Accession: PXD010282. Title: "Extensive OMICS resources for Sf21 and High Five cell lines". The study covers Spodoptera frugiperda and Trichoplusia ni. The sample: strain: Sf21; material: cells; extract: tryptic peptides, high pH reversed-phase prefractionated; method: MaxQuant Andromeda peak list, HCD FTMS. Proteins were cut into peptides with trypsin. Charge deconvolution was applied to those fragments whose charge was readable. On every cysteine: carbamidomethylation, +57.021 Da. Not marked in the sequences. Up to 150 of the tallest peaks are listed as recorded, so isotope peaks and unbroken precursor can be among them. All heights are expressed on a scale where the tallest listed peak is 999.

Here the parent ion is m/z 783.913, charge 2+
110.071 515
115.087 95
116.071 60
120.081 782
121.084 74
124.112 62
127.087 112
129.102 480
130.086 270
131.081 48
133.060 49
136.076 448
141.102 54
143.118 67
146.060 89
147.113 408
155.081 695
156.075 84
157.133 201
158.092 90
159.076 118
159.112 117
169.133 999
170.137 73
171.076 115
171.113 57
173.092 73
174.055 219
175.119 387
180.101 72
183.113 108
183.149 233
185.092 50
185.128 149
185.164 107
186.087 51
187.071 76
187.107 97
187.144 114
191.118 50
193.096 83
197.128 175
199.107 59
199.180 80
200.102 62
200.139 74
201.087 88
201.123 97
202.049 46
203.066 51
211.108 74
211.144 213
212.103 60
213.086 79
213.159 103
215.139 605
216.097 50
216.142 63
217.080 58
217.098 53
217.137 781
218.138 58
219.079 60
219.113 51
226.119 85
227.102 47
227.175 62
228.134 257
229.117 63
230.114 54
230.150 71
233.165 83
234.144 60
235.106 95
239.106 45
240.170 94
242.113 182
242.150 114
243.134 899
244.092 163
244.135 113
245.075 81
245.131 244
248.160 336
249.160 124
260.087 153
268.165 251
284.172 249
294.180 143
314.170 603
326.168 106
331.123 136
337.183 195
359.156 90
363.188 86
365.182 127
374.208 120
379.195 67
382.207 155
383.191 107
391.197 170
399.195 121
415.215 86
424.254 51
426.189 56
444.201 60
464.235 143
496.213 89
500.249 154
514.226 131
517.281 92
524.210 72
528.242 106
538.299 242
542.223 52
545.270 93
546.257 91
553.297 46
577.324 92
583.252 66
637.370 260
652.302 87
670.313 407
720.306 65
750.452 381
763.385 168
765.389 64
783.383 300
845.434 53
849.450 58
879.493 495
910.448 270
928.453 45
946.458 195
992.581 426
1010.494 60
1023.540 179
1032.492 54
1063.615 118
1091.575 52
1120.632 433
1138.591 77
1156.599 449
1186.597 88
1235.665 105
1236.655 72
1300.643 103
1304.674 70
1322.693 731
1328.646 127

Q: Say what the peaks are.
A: 175.119 (y1 +R), 538.299 (y4 +SLY), 637.370 (y5 +V), 750.452 (y6 +I), 879.493 (y7 +E), 992.581 (y8 +L), 1063.615 (y9 +A), 1120.632 (y10 +G), 1235.665 (y11 +D), 1322.693 (y12 +S), 245.131 (b2 +LM), 158.092 (y1-NH3), 1304.674 (y12-H2O), 217.137 (a2), 242.150 (GAL internal), 244.092 (DGA internal), 260.087 (SDG internal), 314.170 (ALE internal), 331.123 (SDGA internal), 136.076 (Imm-Y), 218.138 (a2 isotope)

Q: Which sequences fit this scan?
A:
1. LMSDGALEIVSLYR, 99%

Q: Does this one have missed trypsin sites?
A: Zero.

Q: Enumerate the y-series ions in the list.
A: y1, y4, y5, y6, y7, y8, y9, y10, y11 and y12.

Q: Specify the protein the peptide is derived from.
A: Hemolin (LOC118275461, A0A9R0EXC1, Spodoptera frugiperda), residues 2981 to 2994 (shared; other genes: 3).

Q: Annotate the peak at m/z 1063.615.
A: m/z 1063.615 is y9: the last 9 residues (ALEIVSLYR), charge 1+.